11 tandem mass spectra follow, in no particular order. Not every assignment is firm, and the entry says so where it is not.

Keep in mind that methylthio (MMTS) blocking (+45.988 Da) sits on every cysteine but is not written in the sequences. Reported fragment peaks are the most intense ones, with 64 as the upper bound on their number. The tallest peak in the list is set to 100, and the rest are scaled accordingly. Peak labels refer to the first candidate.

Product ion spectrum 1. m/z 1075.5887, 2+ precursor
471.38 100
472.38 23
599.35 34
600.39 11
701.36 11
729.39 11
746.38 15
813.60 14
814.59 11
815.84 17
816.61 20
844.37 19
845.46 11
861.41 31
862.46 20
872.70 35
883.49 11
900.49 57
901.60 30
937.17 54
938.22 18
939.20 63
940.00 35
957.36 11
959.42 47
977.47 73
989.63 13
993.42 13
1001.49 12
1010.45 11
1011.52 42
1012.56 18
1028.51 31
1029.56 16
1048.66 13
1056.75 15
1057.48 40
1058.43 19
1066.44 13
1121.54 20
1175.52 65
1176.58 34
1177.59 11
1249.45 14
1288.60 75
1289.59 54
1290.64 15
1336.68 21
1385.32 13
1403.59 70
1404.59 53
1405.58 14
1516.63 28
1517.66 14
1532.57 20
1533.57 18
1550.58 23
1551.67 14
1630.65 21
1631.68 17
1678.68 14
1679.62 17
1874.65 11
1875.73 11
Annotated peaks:
y4 471.38
y5 +K 599.35
y7 +TL 813.60
y8 +S 900.49
y9 +Q 1028.51
y10 +F 1175.52
y11 +L 1288.60
y12 +D 1403.59
y13 +L 1516.63
y14 +N 1630.65
y14(2+) 815.84
y15(2+) +L 872.70
y16(2+) +E 937.17
y17(2+) +E 1001.49
b6 746.38
b7 +D 861.41
b9 +LF 1121.54
b10 +Q 1249.45
b11 +S 1336.68
b13 +TL 1550.58
b14 +K 1678.68
b16 +PV 1874.65
y8-17 883.49
y9-18 1010.45
b6-17 729.39
b7-17 844.37
b8-17 957.36
b13-18 1532.57
y4 isotope 472.38
y5 isotope 600.39
b7-17 isotope 845.46
b7 isotope 862.46
y8 isotope 901.60
y9 isotope 1029.56
y10 isotope 1176.58
y11 isotope 1289.59
y12 isotope 1404.59
y13 isotope 1517.66
b13-18 isotope 1533.57
b13 isotope 1551.67
y14 isotope 1631.68
b14 isotope 1679.62
b16 isotope 1875.73
ID: FEELNLDLFQSTLKPVQK isolated at M+1
Posterior probability: 99%
PTMs: none | Bond coverage: 14 of 17 | Observed mass: 2149.163 Da (M+1 peak)

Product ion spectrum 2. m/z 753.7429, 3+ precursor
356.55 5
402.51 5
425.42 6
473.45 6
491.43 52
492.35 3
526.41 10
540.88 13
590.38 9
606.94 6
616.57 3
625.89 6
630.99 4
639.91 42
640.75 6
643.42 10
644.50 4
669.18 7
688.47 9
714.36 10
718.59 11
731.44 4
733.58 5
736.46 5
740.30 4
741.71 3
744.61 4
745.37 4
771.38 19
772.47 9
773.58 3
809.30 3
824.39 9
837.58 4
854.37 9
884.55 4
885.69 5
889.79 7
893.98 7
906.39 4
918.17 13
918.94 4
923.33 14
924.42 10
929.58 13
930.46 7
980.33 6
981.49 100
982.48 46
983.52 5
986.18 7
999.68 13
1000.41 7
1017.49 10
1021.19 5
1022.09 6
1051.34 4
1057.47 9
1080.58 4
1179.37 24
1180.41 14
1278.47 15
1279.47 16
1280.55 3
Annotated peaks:
y7 643.42
y8 +A 714.36
y9 +G 771.38
y10 +L 884.55
y11 +P 981.49
y11(2+) 491.43
y12 +V 1080.58
y12(2+) 540.88
y16(2+) 718.59
y21(2+) 918.17
y22(2+) +Y 999.68
b8 824.39
b9 +V 923.33
b10 +G 980.33
b11 +A 1051.34
b12 +Q 1179.37
b12(2+) 590.38
b13 +V 1278.47
b13(2+) 639.91
b14(2+) +P 688.47
b19(2+) 893.98
b20(2+) +A 929.58
b23(2+) +LAA 1057.47
b9-17 906.39
y7 isotope 644.50
y9 isotope 772.47
b9 isotope 924.42
y11 isotope 982.48
b12 isotope 1180.41
ID: NFYGGN(deam)GIVGAQVPLGAGIALAAK
Posterior probability: 90%
PTMs: deamidation on N6 | Precursor error: +0.4 ppm | Bond coverage: 15 of 23 | Protein: Pyruvate dehydrogenase E1 component subunit alpha (BEMITA_LOCUS9060, A0A7S5LJX1) | Observed mass: 2258.207 Da

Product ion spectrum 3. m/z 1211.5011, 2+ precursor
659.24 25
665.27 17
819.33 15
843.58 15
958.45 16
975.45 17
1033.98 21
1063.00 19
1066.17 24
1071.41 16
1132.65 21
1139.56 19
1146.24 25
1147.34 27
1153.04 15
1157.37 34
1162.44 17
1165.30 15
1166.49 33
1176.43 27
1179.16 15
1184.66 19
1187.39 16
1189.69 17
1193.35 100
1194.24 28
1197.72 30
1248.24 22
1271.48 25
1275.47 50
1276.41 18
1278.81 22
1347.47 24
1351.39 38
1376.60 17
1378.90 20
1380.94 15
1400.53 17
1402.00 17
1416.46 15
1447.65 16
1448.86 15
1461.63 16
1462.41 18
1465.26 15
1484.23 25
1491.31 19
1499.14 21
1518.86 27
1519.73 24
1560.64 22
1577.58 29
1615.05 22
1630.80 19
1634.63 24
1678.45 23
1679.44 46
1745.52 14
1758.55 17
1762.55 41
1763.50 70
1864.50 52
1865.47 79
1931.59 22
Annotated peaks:
y7 659.24
y12 1146.24
y13 +Q(deam) 1275.47
y14 +T 1376.60
y15 +D 1491.31
y17 +TS 1679.44
y18 +W 1865.47
b10 1147.34
b12 +Q(deam)A 1347.47
b13 +D 1462.41
b15 +GD 1634.63
b16 +E 1763.50
b18 +PA 1931.59
b16-18 1745.52
ID: DNLTLWTSDTQ(deam)ADGDEPADAGDN
Posterior probability: 75%
Other possibilities: DNLTLWTSDTQADGDEPADAGDN isolated at M+1 10%; DN(deam)LTLWTSDTQADGDEPADAGDN 10%
Protein: 14-3-3 protein zeta (BEMITA_LOCUS9589, A0A7S5HG75) | Observed mass: 2420.988 Da

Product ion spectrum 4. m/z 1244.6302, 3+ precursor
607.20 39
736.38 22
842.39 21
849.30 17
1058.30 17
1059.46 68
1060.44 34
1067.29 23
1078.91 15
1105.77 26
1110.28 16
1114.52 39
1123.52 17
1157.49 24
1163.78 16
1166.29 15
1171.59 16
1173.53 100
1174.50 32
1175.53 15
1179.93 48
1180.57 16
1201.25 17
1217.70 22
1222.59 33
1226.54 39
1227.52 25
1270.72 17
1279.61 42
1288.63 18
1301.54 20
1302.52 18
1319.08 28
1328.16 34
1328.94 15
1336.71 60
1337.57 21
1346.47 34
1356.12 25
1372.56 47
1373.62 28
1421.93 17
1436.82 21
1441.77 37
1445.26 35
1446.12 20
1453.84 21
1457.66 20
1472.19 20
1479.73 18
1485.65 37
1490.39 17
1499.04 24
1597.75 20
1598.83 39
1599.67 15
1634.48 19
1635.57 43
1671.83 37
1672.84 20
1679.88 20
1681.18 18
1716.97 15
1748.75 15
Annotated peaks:
y6 607.20
y7 +E 736.38
y8 +L 849.30
y10 +PI 1059.46
y11 +N 1173.53
y13 +QA 1372.56
y14 +L 1485.65
y15 +L 1598.83
y24(2+) 1346.47
y26(2+) +PT 1445.26
y30(2+) 1635.57
b9 842.39
b13 1301.54
b20(2+) 1067.29
b21(2+) +L 1123.52
b22(2+) +L 1179.93
b24(2+) +QA 1279.61
b25(2+) +N 1336.71
b27(2+) +PI 1441.77
b31(2+) 1671.83
y12-18 1226.54
b21-18(2+) 1114.52
b24-18(2+) 1270.72
b33-17(2+) or b33-18(2+) 1748.75
y10 isotope 1060.44
y11 isotope 1174.50
b13 isotope 1302.52
y13 isotope 1373.62
y15 isotope 1599.67
ID: SSTVSHTAAPTFNFGELEQQLLQANPILEAFGNAK isolated at M+1
Posterior probability: 90%
PTMs: none | Bond coverage: 13 of 34 | Protein: Myosin heavy chain, non-muscle (BEMITA_LOCUS4363, A0A9P0CAJ2) | Observed mass: 3730.869 Da (M+1 peak)

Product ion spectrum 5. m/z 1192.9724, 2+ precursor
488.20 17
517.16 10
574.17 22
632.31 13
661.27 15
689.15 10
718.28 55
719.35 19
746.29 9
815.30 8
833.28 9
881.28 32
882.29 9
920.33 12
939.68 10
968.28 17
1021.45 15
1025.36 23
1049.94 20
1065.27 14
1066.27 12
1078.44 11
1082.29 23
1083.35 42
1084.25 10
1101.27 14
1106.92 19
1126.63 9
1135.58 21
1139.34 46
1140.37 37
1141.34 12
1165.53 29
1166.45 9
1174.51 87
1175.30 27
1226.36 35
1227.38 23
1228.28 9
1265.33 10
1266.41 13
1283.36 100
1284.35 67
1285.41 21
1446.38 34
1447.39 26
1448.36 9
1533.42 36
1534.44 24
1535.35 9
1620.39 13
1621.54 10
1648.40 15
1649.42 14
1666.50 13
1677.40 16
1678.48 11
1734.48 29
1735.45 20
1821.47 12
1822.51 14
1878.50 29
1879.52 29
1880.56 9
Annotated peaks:
y7 517.16
y8 +G 574.17
y9 +S 661.27
y10 +G 718.28
y11 +Y 881.28
y12 +S 968.28
y13 +G 1025.36
y14 +G 1082.29
y15 +G 1139.34
y16 +S 1226.36
y17 +G 1283.36
y18 +Y 1446.38
y19 +S 1533.42
y20 +S 1620.39
y21 +G 1677.40
y22 +G 1734.48
y23 +S 1821.47
y24 +G 1878.50
y24(2+) 939.68
y25(2+) +Y 1021.45
y26(2+) +G 1049.94
y27(2+) +G 1078.44
y28(2+) +G 1106.92
y29(2+) +G 1135.58
b14 1101.27
b21 1666.50
y14-17 1065.27
y17-18 1265.33
y17-17 1266.41
b7-18 488.20
b10-18 689.15
b11-18 746.29
b12-18 833.28
b13-18 920.33
b14-18 1083.35
b21-18 1648.40
y10 isotope 719.35
y11 isotope 882.29
y14-17 isotope 1066.27
b14-18 isotope 1084.25
y15 isotope 1140.37
y17 isotope 1284.35
y18 isotope 1447.39
y19 isotope 1534.44
y20 isotope 1621.54
b21-18 isotope 1649.42
y21 isotope 1678.48
y22 isotope 1735.45
y23 isotope 1822.51
y24 isotope 1879.52
ID: GGGGGGYGSGGSSYGSGGGSYGSGGGGGGGR isolated at M+1
Posterior probability: 90%
PTMs: none | Bond coverage: 23 of 30 | Protein: Keratin, type II cytoskeletal 1 (KRT1, P04264) | Observed mass: 2383.930 Da (M+1 peak)

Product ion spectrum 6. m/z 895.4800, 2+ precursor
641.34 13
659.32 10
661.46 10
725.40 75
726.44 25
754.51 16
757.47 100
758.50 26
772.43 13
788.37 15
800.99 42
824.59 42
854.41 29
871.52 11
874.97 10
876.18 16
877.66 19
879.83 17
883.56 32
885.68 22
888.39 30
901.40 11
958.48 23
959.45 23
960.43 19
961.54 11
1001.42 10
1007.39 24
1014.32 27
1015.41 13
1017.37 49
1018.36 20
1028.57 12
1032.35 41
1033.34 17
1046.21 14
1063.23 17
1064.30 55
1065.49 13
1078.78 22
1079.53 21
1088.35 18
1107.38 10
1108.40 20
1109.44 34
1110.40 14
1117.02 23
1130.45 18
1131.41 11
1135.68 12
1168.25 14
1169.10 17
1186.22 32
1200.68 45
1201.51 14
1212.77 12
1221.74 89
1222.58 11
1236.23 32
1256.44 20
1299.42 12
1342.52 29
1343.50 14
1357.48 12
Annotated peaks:
y7 757.47
y8 +M 888.39
y9 +E 1017.37
y10 +I 1130.45
b6 659.32
b7 +I 772.43
b8 +E 901.40
b9 +M 1032.35
b9-18 1014.32
y7 isotope 758.50
b9-18 isotope 1015.41
y9 isotope 1018.36
b9 isotope 1033.34
y10 isotope 1131.41
ID: TIMLAEIEMPGLMALR isolated at M+1
Posterior probability: 90%
PTMs: none | Bond coverage: 4 of 15 | Protein: Adenosylhomocysteinase (BEMITA_LOCUS2048, A0A7S5LJW1) | Observed mass: 1788.945 Da (M+1 peak)

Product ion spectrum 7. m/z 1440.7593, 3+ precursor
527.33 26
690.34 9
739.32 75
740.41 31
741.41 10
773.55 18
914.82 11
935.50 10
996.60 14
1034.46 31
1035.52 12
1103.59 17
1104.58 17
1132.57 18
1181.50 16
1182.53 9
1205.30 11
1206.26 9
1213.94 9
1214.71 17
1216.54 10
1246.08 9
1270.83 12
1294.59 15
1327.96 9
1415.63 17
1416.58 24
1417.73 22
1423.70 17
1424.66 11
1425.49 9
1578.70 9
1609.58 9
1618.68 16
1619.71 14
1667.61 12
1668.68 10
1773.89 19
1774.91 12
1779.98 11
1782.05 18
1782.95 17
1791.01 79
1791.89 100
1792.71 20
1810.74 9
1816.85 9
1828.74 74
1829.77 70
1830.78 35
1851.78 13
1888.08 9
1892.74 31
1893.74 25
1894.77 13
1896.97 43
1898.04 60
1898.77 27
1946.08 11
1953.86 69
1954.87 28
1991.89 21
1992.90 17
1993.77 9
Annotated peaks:
y5 527.33
y7 +FV 773.55
y10 +SKD 1103.59
y11 +L 1216.54
y13 +EA 1416.58
y15 +SD 1618.68
y17 +PI 1828.74
y18 +Y 1991.89
y18(2+) 996.60
y21(2+) +GSQ 1132.57
y22(2+) +Y 1213.94
y23(2+) +L 1270.83
y32(2+) 1791.01
b7 739.32
b9 +PV 935.50
b10 +V 1034.46
b11 +F 1181.50
b13 +LE 1423.70
b16 +NEL 1779.98
b17 +L 1892.74
b22(2+) 1246.08
b32(2+) 1773.89
b35(2+) +FVL 1953.86
y22-18(2+) 1205.30
y32-18(2+) 1782.05
b12 or b23(2+) 1294.59
b34-18(2+) or y34-18(2+) 1888.08
y34(2+) or b34(2+) 1896.97
b7 isotope 740.41
b10 isotope 1035.52
b11 isotope 1182.53
y13 isotope 1417.73
b13 isotope 1424.66
y15 isotope 1619.71
y17 isotope 1829.77
b17 isotope 1893.74
y18 isotope 1992.90
ID: AAIRDPDPVVFLENELLYGSQYPISDEALSKDFVLPIGK isolated at M+1
Posterior probability: 98%
PTMs: none | Bond coverage: 17 of 38 | Observed mass: 4319.256 Da (M+1 peak)

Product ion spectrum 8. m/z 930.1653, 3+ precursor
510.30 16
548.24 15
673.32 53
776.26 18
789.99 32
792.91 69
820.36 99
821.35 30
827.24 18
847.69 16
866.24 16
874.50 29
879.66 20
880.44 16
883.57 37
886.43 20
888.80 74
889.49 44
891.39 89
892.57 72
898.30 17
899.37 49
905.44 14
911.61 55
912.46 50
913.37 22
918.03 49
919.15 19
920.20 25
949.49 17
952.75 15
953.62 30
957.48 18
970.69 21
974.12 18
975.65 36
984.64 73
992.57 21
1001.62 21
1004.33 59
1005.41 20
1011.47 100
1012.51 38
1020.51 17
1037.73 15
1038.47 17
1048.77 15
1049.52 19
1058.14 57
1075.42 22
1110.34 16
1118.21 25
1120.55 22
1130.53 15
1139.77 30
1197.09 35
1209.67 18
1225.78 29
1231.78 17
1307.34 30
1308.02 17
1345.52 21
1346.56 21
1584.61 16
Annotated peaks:
y4 510.30
y5 +Y 673.32
y6 +F 820.36
y7 +A 891.39
y8 +L 1004.33
y9 +A 1075.42
y14(2+) 789.99
y16(2+) +PT 888.80
y18(2+) +GI 974.12
b11 1011.47
b13 +PT 1209.67
b20(2+) 949.49
b21(2+) +A 984.64
b22(2+) +F 1058.14
b23(2+) +Y 1139.77
b24(2+) +D 1197.09
b25(2+) +G 1225.78
b26(2+) +Y 1307.34
b19-18(2+) 883.57
b21-18(2+) 975.65
y6 isotope 821.35
y8 isotope 1005.41
b11 isotope 1012.51
ID: KVVAASATLGIPTPAFSTALAFYDGYR isolated at M+1
Posterior probability: 99%
PTMs: none | Bond coverage: 12 of 26 | Protein: 6-phosphogluconate dehydrogenase, decarboxylating (BEMITA_LOCUS4717, A0A7S5HG05) | Observed mass: 2787.474 Da (M+1 peak)

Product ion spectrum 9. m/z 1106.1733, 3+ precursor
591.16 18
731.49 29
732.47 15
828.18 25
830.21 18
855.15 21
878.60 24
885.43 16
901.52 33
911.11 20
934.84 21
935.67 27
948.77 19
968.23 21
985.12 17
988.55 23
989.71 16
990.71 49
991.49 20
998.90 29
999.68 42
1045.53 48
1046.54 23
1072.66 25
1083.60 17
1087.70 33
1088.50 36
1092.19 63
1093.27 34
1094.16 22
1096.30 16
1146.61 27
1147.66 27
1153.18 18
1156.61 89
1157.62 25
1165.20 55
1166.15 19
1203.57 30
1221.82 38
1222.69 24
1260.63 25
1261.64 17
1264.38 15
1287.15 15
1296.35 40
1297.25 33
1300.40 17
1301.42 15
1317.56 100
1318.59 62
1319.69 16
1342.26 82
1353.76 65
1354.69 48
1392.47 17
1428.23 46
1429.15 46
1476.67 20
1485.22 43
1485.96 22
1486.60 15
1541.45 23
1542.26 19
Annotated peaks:
y7 731.49
y9 +GL 901.52
y10 +S 988.55
y11 +G 1045.53
y12 +T 1146.61
y13 +G 1203.57
y14 +G 1260.63
y15 +G 1317.56
y18(2+) +HSL 828.18
y19(2+) +T 878.60
y21(2+) +QL 998.90
y22(2+) +F 1072.66
y24(2+) +QG 1165.20
y25(2+) +L 1221.82
y26(2+) +C 1296.35
y27(2+) +D 1353.76
y29(2+) +NC 1485.22
b5-18 591.16
b7-18 855.15
b8-18 968.23
b9-18 1096.30
b11-18 1300.40
y28(2+) or b28(2+) 1428.23
y7 isotope 732.47
y10 isotope 989.71
y11 isotope 1046.54
y14 isotope 1261.64
b11-18 isotope 1301.42
y15 isotope 1318.59
ID: ESENCDCLQGFQLTHSLGGGTGSGLGTLLISK isolated at M+2
Posterior probability: 95%
PTMs: only the fixed ones | Bond coverage: 17 of 31 | Protein: Tubulin beta chain (BEMITA_LOCUS11244, A0A9P0F5G6) | Observed mass: 3315.498 Da (M+2 peak)

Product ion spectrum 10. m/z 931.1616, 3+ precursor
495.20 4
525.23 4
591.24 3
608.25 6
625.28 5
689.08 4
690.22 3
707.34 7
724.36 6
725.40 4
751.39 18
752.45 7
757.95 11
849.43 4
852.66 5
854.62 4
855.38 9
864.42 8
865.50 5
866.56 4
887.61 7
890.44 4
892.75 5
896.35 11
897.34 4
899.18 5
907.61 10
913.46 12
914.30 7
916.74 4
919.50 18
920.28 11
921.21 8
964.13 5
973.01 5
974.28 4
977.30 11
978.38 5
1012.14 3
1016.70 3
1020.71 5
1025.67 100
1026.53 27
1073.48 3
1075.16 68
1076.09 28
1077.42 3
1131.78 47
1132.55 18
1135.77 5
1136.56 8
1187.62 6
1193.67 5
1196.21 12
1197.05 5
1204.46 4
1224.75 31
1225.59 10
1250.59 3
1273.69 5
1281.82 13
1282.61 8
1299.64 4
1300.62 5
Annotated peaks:
y5 525.23
y7 +PE 751.39
y8 +L 864.42
y13(2+) 689.08
y19(2+) 1025.67
y20(2+) +V 1075.16
y21(2+) +I 1131.78
y22(2+) +E 1196.21
y23(2+) +G 1224.75
y24(2+) +N 1281.82
b17(2+) 907.61
b18(2+) +L 964.13
b19(2+) +L 1020.71
b6-17 625.28
b7-17 724.36
y18(2+) or y9 977.30
b7-17 isotope 725.40
y7 isotope 752.45
y8 isotope 865.50
ID: NNNGEIVPLHVQVGDKVLLPEYGGTK isolated at M+1
Posterior probability: 70%
Other possibilities: NNN(deam)GEIVPLHVQVGDKVLLPEYGGTK 10%; N(deam)NNGEIVPLHVQVGDKVLLPEYGGTK 5%
Protein: 10 kDa heat shock protein, mitochondrial (BEMITA_LOCUS8462, A0A9P0AEP9) | Observed mass: 2790.463 Da (M+1 peak)

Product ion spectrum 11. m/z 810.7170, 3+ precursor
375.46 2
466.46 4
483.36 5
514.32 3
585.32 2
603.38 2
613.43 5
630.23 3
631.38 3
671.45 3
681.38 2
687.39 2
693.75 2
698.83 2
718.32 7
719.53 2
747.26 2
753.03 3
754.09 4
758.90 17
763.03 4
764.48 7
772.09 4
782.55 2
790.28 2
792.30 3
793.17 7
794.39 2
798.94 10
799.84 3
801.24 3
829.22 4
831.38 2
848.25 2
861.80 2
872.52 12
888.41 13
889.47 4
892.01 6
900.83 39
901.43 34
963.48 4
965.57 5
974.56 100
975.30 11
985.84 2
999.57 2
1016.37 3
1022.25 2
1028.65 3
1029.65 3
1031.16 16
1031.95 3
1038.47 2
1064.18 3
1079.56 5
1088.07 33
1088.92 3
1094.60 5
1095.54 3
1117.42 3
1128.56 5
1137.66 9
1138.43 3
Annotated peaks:
y5 603.38
y6 +D 718.32
y7 +L 831.38
y8 +G 888.41
y9 +Q 1016.37
y10 +T 1117.42
y14(2+) 764.48
y16(2+) +SE 872.52
y17(2+) +G 900.83
y18(2+) +F 974.56
y19(2+) +L 1031.16
y20(2+) +N 1088.07
y21(2+) +V 1137.66
b5 483.36
b6 +F 630.23
b7 +G 687.39
y5-18 585.32
y8 isotope 889.47
ID: GVVNLFGSEGETTTQGLDDLAER with a sodium ion in place of a proton (+21.982 Da); the site is not settled
Posterior probability: 90%
Observed mass: 2429.129 Da

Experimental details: The material is from Bemisia tabaci. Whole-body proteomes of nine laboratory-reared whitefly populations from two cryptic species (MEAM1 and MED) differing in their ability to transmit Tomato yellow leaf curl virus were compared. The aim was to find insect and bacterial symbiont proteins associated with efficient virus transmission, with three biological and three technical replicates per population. Sample conditions: material: whole adult insects; medium: cotton seedlings. Protease for the digest: trypsin. The instrument used was LTQ Orbitrap Velos. Fragment masses are of low resolution, good to about 0.5 m/z.